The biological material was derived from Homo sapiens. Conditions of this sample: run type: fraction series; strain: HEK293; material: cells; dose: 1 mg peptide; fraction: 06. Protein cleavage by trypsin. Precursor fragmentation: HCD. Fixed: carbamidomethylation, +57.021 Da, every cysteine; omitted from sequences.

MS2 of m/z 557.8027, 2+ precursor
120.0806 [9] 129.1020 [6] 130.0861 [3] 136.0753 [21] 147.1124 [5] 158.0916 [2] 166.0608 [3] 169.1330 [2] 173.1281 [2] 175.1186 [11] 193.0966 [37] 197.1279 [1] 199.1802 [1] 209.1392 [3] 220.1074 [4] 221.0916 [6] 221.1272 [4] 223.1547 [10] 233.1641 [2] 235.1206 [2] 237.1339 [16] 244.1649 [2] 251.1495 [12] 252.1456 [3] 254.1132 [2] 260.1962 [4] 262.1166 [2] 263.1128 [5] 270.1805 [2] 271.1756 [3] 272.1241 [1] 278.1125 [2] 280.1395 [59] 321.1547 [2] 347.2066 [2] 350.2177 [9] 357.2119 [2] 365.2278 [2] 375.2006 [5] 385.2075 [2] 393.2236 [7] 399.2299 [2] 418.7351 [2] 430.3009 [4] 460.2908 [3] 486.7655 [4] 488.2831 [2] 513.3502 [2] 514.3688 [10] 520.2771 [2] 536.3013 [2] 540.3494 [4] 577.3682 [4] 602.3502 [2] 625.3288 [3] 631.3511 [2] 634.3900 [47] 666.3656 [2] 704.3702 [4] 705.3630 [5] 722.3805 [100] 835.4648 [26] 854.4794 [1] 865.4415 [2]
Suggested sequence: [Carbamyl]-VHLPSSIYR (99%)
Chemical formula: C50H79N15O14; Error: -2.0 ppm; Protein match: Helicase MOV-10 (MOV10, Q9HCE1); Position in protein: 569-577; Organism: Homo sapiens
Assignments:
120.0806 [9][?] 129.1020 [6][?] 130.0861 [3][?] 136.0753 [21][Imm-Y] 147.1124 [5][?] 158.0916 [2][y1-NH3] 166.0608 [3][?] 169.1330 [2][?] 173.1281 [2][?] 175.1186 [11][y1] 193.0966 [37][?] 197.1279 [1][?] 199.1802 [1][?] 209.1392 [3][?] 220.1074 [4][?] 221.0916 [6][?] 221.1272 [4][?] 223.1547 [10][internal-HL-CO] 233.1641 [2][?] 235.1206 [2][?] 237.1339 [16][?] 244.1649 [2][?] 251.1495 [12][internal-HL] 252.1456 [3][a2] 254.1132 [2][internal-PSS-H2O] 260.1962 [4][?] 262.1166 [2][?] 263.1128 [5][?] 270.1805 [2][?] 271.1756 [3][?] 272.1241 [1][internal-PSS] 278.1125 [2][?] 280.1395 [59][b2] 321.1547 [2][y2-NH3] 347.2066 [2][?] 350.2177 [9][?] 357.2119 [2][?] 365.2278 [2][a3] 375.2006 [5][?] 385.2075 [2][internal-LPSS] 393.2236 [7][b3] 399.2299 [2][?] 418.7351 [2][?] 430.3009 [4][?] 460.2908 [3][?] 486.7655 [4][y8(2+)] 488.2831 [2][?] 513.3502 [2][?] 514.3688 [10][?] 520.2771 [2][?] 536.3013 [2][?] 540.3494 [4][?] 577.3682 [4][?] 602.3502 [2][?] 625.3288 [3][y5] 631.3511 [2][?] 634.3900 [47][?] 666.3656 [2][?] 704.3702 [4][y6-H2O] 705.3630 [5][?] 722.3805 [100][y6] 835.4648 [26][y7] 854.4794 [1][?] 865.4415 [2][?]